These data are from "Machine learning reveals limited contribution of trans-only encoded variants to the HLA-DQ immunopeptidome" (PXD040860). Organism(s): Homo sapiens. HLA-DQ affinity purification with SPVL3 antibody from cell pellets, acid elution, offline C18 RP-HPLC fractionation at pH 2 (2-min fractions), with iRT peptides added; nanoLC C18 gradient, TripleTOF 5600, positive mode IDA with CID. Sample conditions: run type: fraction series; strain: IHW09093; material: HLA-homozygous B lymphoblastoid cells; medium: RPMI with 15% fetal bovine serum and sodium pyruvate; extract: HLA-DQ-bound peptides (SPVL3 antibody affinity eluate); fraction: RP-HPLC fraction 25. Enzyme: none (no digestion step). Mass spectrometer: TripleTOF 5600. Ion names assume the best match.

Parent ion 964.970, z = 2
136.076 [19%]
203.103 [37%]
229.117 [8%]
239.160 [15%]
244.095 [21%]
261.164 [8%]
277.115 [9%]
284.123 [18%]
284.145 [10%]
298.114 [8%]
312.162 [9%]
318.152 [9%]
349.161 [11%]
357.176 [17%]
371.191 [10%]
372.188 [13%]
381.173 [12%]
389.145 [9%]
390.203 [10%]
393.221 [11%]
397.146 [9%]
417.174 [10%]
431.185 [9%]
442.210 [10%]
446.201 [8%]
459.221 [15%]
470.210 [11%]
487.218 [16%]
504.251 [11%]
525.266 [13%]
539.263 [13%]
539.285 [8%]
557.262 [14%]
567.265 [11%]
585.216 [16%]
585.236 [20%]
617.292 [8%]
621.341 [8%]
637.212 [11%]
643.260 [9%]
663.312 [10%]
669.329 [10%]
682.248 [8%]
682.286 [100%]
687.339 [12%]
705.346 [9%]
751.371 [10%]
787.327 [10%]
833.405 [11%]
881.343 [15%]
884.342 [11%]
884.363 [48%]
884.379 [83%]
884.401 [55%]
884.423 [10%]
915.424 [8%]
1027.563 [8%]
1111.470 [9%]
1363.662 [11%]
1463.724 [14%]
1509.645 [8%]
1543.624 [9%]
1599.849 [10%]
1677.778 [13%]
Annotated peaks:
y2: 203.103
y7: 787.327
y8: 884.379
b2: 277.115
b3: 390.203
b7: 833.405
b3-H2O: 372.188
b4-H2O: 487.218
int PGE: 284.123
int LDQ: 357.176
int PPGEWD: 682.286
Shortlist:
- EFLDQVTVLPPGEWDPS | probable
Modifications: none
Molecular formula: C89H129N19O29
Share of listed intensity explained: 33%
Bonds covered: 6 of 16
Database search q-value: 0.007
Stretches of unproven order: E1-F2, D4-T7, V8-L9, P11-D15, P16-S17